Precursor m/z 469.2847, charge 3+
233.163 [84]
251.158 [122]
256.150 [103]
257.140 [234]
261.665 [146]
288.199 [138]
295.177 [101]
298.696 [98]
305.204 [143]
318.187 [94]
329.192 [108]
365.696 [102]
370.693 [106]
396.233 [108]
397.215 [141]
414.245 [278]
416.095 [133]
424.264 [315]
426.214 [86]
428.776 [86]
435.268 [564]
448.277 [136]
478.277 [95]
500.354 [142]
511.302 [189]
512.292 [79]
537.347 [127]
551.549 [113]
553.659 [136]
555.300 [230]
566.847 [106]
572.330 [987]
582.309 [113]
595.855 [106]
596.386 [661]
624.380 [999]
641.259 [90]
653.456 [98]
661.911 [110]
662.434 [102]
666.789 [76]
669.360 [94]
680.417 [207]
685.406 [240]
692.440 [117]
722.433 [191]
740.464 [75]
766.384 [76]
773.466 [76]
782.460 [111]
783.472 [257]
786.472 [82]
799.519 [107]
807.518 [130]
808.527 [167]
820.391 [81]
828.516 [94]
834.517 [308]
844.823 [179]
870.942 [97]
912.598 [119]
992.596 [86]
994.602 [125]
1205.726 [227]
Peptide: SLGRPLPLHFLR, confident
PTMs: none
Calculated mass: 1404.8354 Da
Precursor mass error: -2.2 ppm
Explained intensity: 52%
Backbone bonds with an ion: 8 of 11
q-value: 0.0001
Protein: G2/mitotic-specific cyclin-B1 (Ccnb1, P24860)
Position in protein: 293-304
Organism: Mus musculus
Observed mass: 1404.832 Da
Order not shown by the fragments: S1-L2, G3-R4, L11-R12
Fragment assignments: 256.150 -> b5++, 288.199 -> y2+, 396.233 -> b4-H2O+, 397.215 -> b4-NH3+, 414.245 -> b4+, 424.264 -> internal LGRP, 435.268 -> y3+, 448.277 -> y7++, 511.302 -> b5+, 555.300 -> y4-NH3+, 572.330 -> y4+, 596.386 -> a6+, 624.380 -> b6+, 685.406 -> y5+, 782.460 -> y6+, 834.517 -> b8+, 992.596 -> y8+, 1205.726 -> y10+

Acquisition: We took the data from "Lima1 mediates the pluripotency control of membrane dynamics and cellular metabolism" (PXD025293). The origin of the sample is Mus musculus. Recorded for this sample: treatment: proximity-dependent biotinylation of Lima1 interactors; extract: anti-biotin antibody enrichment of biotinylated peptides. The protein sample was treated with trypsin for digestion. Instrument: timsTOF Pro. Fragments with a clear isotope pattern were recalculated as singly charged ions.